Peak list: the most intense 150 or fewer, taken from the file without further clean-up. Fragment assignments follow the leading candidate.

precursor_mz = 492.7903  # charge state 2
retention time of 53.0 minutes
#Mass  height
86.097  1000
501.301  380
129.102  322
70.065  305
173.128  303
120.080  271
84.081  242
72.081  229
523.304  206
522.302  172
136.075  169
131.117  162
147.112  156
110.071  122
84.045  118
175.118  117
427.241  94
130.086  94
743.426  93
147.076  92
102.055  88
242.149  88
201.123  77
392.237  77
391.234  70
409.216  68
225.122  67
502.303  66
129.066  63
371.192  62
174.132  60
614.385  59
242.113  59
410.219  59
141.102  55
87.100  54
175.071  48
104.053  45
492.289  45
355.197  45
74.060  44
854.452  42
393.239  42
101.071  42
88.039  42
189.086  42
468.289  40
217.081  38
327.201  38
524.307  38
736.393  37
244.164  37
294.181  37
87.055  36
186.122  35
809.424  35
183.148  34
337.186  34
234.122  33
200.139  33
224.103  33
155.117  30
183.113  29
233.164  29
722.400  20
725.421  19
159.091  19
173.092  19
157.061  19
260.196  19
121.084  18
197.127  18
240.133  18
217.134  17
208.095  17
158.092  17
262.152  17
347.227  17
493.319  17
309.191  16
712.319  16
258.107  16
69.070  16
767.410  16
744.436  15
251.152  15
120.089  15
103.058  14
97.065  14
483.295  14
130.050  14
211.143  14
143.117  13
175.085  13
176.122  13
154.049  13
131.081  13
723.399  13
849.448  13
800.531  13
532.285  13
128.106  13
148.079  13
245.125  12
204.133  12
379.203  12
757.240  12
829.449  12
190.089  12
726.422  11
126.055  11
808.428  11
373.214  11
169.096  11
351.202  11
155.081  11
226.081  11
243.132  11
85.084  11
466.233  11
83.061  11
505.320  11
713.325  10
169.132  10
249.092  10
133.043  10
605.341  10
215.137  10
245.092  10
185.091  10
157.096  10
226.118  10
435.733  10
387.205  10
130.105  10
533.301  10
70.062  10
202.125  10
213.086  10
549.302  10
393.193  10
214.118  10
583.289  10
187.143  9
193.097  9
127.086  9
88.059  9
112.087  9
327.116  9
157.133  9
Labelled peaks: y1+ +K = 147.112, y2+ +I = 260.196, y3+ +S = 347.227, y5+ +PG = 501.301, y5++ = 251.152, y6+ +I = 614.385, y7+ +E = 743.426, b2+ +LQ = 242.149, b3+ +E = 371.192, y1-H2O+ = 129.102, y1-NH3+ = 130.086, y5-H2O+ = 483.295, y7-H2O+ = 725.421, y8-NH3+ = 854.452, y8-H2O++ = 427.241, b2-NH3+ = 225.122, PGS-H2O internal = 224.103, PGS internal = 242.113, IPGS internal = 355.197, immonium P = 70.065, immonium E-H2O = 84.045, immonium K-NH3 = 84.081, immonium L/I = 86.097, immonium Q = 101.071, immonium E = 102.055, immonium K-NH3 isotope = 85.084, immonium L/I isotope = 87.100, immonium E isotope = 103.058, y1-H2O+ isotope = 130.105, y5+ isotope = 502.303, y7-H2O+ isotope = 726.422, y7+ isotope = 744.436
Sequences that fit:
  LQEIPGSIK 99%
Modified residues: none
Monoisotopic mass: 983.5651 Da
Precursor error: +0.9 ppm
Explained intensity: 46%
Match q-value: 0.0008
From protein: DOCK9_10_11 (MEDL_69289, A0A8S3VSX7)
Protein's organism: Mytilus edulis

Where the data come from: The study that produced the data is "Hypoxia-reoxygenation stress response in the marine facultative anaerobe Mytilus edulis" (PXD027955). In terms of species, the sample is from Mytilus edulis. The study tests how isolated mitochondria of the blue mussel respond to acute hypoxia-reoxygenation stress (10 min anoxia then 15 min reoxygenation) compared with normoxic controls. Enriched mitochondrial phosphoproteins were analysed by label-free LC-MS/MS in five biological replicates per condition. Conditions of this sample: material: digestive gland mitochondria; extract: phosphoprotein enrichment; treatment: normoxic control. The digest was prepared with trypsin. Measurements were performed with Q Exactive as the instrument.